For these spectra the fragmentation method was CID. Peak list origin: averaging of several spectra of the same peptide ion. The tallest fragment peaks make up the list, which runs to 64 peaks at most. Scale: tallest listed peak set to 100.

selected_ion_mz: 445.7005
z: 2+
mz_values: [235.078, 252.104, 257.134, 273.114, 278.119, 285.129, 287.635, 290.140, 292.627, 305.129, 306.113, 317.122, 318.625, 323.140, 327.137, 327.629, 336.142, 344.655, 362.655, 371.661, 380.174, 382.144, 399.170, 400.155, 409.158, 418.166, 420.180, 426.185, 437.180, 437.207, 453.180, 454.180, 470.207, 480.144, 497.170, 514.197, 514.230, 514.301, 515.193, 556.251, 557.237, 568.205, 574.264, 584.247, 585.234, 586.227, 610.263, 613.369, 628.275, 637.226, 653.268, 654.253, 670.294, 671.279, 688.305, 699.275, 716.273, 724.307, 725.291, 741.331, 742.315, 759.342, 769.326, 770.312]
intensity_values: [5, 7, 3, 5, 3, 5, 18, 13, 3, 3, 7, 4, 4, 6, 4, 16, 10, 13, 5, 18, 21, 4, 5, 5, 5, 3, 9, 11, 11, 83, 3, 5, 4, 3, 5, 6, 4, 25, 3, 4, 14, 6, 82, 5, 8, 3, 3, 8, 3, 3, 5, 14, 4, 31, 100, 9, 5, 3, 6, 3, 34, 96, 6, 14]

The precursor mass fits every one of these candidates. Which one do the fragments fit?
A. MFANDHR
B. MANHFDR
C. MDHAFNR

Answer: B
Ion types: b and y; matched: 3 for A, 11 for B and 3 for C.

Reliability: secure, 99%
Peak identities: 290.14 y(2) +DR; 437.21 y(3) +F; 574.26 y(4) +H; 287.64 y(4)^2; 688.31 y(5) +N; 344.66 y(5)^2; 759.34 y(6) +A; 380.17 y(6)^2; 317.12 b(3) +MAN; 454.18 b(4) +H; 716.27 b(6) +FD; 273.11 y(2)-NH3; 420.18 y(3)-NH3; 556.25 y(4)-H2O; 557.24 y(4)-NH3; 670.29 y(5)-H2O; 671.28 y(5)-NH3; 336.14 y(5)-NH3^2; 741.33 y(6)-H2O; 742.32 y(6)-NH3; 371.66 y(6)-NH3^2; 426.19 a(4); 437.18 parent-NH3^2; 252.10 internal NH; 257.13 internal HF-CO; 285.13 internal HF; 323.14 internal ANH; 399.17 internal NHF; 400.16 internal HFD; 470.21 internal ANHF; 514.20 internal NHFD; 515.19 internal NHFD M+1